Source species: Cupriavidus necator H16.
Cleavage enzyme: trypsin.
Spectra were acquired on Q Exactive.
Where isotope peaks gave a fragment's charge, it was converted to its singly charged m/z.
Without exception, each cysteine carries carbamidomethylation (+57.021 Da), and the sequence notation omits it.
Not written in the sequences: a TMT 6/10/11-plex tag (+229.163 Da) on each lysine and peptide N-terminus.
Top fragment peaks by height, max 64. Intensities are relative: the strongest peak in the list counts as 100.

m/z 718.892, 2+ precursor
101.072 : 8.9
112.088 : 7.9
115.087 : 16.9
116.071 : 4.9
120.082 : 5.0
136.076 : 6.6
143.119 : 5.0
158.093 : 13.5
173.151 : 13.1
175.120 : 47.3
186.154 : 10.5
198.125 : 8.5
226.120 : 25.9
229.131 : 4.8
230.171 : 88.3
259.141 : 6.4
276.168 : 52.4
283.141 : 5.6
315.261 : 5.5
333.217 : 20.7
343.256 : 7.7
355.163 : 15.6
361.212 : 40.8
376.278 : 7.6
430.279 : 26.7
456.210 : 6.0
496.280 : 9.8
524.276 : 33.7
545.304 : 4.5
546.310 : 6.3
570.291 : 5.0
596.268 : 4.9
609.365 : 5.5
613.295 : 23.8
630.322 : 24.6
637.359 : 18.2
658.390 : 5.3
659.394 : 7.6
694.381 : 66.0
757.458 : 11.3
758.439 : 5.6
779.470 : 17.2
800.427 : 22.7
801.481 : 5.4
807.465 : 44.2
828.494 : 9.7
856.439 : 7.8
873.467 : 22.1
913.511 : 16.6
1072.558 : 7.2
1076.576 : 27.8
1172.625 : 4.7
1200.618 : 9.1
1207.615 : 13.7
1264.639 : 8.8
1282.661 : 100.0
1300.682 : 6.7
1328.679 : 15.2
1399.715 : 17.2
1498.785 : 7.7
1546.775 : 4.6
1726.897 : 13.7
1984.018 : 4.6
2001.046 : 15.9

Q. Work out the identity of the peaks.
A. 101.072 (immonium Q), 112.088 (immonium R-NH3), 136.076 (immonium Y), 158.093 (y1-NH3), 175.120 (y1), 198.125 (internal PQ-CO), 226.120 (internal PQ), 230.171 (cleaved tag), 259.141 (y2-NH3), 276.168 (y2), 333.217 (a1), 355.163 (internal PQE), 361.212 (b1), 456.210 (internal PQET), 496.280 (a2), 524.276 (b2), 609.365 (a3), 613.295 (y5-NH3), 630.322 (y5), 637.359 (b3), 694.381 (b4), 779.470 (a5), 800.427 (y7), 807.465 (b5), 913.511 (y8), 1076.576 (y9)

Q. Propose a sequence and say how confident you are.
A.
1) MYIGIPQETR (99%)